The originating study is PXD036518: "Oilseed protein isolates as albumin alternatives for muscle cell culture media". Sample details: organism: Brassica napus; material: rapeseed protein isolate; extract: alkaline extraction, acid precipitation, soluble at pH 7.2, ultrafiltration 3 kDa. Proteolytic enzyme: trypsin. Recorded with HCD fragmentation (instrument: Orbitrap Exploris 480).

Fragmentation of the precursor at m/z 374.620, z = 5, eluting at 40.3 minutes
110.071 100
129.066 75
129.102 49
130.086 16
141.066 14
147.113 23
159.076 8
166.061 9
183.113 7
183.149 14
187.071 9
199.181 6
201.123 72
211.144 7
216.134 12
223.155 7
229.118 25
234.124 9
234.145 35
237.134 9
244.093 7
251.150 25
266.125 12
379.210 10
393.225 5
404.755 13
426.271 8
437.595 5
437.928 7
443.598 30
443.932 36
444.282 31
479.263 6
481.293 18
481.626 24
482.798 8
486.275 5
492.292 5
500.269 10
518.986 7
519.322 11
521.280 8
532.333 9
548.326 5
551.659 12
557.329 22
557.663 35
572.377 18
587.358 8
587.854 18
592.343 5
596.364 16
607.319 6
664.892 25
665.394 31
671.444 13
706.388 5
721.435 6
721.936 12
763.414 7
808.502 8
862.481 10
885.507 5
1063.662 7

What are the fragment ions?
147.113 -> y1, 234.145 -> y2, 444.282 -> y4, 572.377 -> y5, 671.444 -> y6, 808.502 -> y7, 404.755 -> y7++, 482.798 -> y9++, 1063.662 -> y10, 532.333 -> y10++, 596.364 -> y11++, 664.892 -> y12++, 443.598 -> y12+++, 721.435 -> y13++, 481.293 -> y13+++, 518.986 -> y14+++, 557.329 -> y15+++, 129.066 -> b2, 129.102 -> y1-H2O, 130.086 -> y1-NH3, 216.134 -> y2-H2O, 426.271 -> y4-H2O, 587.358 -> y11-H2O++, 587.854 -> y11-NH3++, 159.076 -> internal AD-CO, 183.113 -> internal IS-H2O, 183.149 -> internal PI-CO, 187.071 -> internal AD, 201.123 -> internal IS, 211.144 -> internal PI, 223.155 -> internal LH-CO, 229.118 -> internal DI, 237.134 -> internal VH, 244.093 -> internal GAD, 251.150 -> internal LH, 266.125 -> internal HQ, 379.210 -> internal LHQ, 393.225 -> internal VGVH, 479.263 -> internal DILH, 492.292 -> internal ILHQ, 110.071 -> Imm-H, 443.932 -> y12+++ isotope, 481.626 -> y13+++ isotope, 519.322 -> y14+++ isotope, 557.663 -> y15+++ isotope, 665.394 -> y12++ isotope

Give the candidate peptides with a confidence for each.
AGADILHQVGVHVKPISK 0.99

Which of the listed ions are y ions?
y1, y2, y4, y5, y6, y7, y9, y10, y11, y12, y13, y14 and y15.